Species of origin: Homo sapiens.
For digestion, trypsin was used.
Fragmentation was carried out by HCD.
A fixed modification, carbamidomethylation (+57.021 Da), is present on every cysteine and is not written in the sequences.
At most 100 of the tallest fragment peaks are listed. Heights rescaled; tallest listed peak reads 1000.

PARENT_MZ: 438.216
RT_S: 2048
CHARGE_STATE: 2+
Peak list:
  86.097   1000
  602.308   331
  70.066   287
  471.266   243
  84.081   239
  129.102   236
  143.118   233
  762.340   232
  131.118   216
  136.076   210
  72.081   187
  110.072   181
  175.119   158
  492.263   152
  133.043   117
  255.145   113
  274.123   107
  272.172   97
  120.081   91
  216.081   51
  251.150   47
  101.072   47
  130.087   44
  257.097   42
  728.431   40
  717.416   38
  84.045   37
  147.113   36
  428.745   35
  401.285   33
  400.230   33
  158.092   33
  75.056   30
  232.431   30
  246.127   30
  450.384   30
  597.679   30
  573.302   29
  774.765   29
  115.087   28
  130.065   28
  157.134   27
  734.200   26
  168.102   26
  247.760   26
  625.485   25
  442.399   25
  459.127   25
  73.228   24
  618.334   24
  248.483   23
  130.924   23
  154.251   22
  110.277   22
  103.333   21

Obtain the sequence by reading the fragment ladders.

The precursor's neutral mass is 874.417 Da, given m/z 438.216 and charge 2+.

y series, read from the C-terminus, starting from water plus a proton (19.018):
y1 175.119: +156.101 = R
y2 272.172: +97.053 = P
y3 400.230: +128.058 = Q
y4 471.266: +71.036 = A
y5 602.308: +131.042 = M
y6 762.340: +160.032 = C(+57.02)
Taking the last y ion from MH+ leaves 113.08 = L/I

The peptide assignment is LCMAQPR, for which the calculated mass is 874.415 Da. Caveat: nothing in these steps tells L from I.

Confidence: very high, 99%
Assignments:
86.097 → imm. L/I
602.308 → y5
70.066 → imm. P
471.266 → y4
762.340 → y6
175.119 → y1
133.043 → imm. C(cam)
255.145 → y2-NH3
274.123 → b2
272.172 → y2
101.072 → imm. Q
84.045 → imm. Q-NH3
400.230 → y3
158.092 → y1-NH3
246.127 → a2